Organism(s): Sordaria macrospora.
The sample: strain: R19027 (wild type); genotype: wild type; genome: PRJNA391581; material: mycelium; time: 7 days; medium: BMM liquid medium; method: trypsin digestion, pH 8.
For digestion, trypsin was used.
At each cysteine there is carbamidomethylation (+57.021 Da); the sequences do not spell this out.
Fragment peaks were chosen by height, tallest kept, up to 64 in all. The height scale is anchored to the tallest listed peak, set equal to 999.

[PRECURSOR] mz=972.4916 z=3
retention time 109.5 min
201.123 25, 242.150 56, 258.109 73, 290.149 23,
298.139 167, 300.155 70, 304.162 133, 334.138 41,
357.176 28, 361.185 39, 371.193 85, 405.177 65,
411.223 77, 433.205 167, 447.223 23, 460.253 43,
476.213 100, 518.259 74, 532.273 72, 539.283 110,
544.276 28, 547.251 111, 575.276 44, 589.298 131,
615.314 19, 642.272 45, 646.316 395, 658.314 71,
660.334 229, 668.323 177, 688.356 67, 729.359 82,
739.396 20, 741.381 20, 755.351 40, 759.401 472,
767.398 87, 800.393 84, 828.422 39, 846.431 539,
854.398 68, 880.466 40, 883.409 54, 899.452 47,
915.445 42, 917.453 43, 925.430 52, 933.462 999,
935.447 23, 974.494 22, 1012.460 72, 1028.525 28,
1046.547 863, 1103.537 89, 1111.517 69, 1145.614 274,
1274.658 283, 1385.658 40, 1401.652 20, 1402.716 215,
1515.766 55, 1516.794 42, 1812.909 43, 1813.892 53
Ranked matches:
1. LADFAAAVSAGEPAELQEVLSSLNVEER (confidence 0.99)
Chemical formula: C126H203N33O46; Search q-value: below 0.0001; Protein: Lon protease homolog, mitochondrial (PIM1, A0A8S9A5D7); Organism: Sordaria macrospora; Observed mass: 2914.453 Da
What each peak is:
| m/z | ion |
|---|---|
| 304.162 | y2 |
| 433.205 | y3 |
| 532.273 | y4 |
| 646.316 | y5 |
| 933.462 | y8 |
| 1046.547 | y9 |
| 1145.614 | y10 |
| 1274.658 | y11 |
| 1402.716 | y12 |
| 300.155 | b3 |
| 447.223 | b4 |
| 518.259 | b5 |
| 589.298 | b6 |
| 660.334 | b7 |
| 759.401 | b8 |
| 846.431 | b9 |
| 974.494 | b11 |
| 1103.537 | b12 |
| 915.445 | y8-H2O |
| 828.422 | b9-H2O |
| 201.123 | internal LS |
| 242.150 | internal LQ |
| 258.109 | internal QE |
| 290.149 | internal FAA |
| 298.139 | internal EPA |
| 334.138 | internal ADF |
| 357.176 | internal QEV |
| 361.185 | internal FAAA |
| 371.193 | internal ELQ |
| 405.177 | internal ADFA |
| 411.223 | internal PAEL |
| 539.283 | internal PAELQ |
| 668.323 | internal PAELQE |